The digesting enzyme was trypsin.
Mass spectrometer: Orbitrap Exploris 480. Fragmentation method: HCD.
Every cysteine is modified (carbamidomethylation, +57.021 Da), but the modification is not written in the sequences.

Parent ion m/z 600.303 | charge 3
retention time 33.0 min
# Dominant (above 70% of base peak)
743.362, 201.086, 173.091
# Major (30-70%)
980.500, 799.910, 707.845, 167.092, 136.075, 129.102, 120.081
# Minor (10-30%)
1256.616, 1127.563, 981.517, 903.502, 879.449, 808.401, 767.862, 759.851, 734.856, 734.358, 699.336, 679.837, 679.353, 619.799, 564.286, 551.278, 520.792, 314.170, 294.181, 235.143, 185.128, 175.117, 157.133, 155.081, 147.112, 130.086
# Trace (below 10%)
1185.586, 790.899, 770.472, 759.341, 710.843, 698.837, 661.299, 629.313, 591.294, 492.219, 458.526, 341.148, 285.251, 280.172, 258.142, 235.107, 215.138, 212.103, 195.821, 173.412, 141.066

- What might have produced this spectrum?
  AELAGTEFTAEKEQFK [secure]

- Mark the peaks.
  * 147.112 = y1
* 294.181 = y2
* 551.278 = y4
* 879.449 = y7
* 980.500 = y8
* 1127.563 = y9
* 564.286 = y9++
* 1256.616 = y10
* 707.845 = y12++
* 743.362 = y13++
* 799.910 = y14++
* 201.086 = b2
* 314.170 = b3
* 129.102 = y1-H2O
* 130.086 = y1-NH3
* 619.799 = y10-H2O++
* 698.837 = y12-H2O++
* 699.336 = y12-NH3++
* 734.358 = y13-H2O++
* 734.856 = y13-NH3++
* 790.899 = y14-H2O++
* 173.091 = a2
* 157.133 = internal LA-CO
* 185.128 = internal LA
* 258.142 = internal EK
* 120.081 = immonium F

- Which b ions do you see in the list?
  b2 and b3.

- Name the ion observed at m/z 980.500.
  mz=980.500; ion=y8; description=the last 8 residues (TAEKEQFK), charge 1+